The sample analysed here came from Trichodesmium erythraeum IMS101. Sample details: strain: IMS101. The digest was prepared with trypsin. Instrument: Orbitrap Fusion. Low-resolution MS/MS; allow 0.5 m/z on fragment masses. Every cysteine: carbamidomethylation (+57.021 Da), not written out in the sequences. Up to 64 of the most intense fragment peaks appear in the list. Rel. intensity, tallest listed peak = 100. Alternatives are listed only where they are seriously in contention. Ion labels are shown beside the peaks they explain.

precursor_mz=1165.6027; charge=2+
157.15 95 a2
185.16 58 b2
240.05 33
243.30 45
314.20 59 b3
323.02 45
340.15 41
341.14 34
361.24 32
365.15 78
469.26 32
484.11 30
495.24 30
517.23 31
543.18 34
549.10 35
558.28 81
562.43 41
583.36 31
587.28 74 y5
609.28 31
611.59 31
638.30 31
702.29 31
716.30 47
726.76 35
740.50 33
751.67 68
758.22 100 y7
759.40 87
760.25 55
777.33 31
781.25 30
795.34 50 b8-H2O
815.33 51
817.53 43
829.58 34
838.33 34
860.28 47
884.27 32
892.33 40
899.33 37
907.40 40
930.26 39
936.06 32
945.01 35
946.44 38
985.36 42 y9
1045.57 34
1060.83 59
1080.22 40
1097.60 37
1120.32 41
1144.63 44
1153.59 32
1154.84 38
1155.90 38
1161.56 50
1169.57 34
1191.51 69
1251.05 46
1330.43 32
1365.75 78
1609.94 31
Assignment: AIELDPSSVAAYQNLGNALQQK
Match confidence: 90%
PTMs: none | Monoisotopic mass: 2329.1914 Da | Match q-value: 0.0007 | Protein match: TPR repeat (Tery_0116, Q11A61) | Residues: 218-239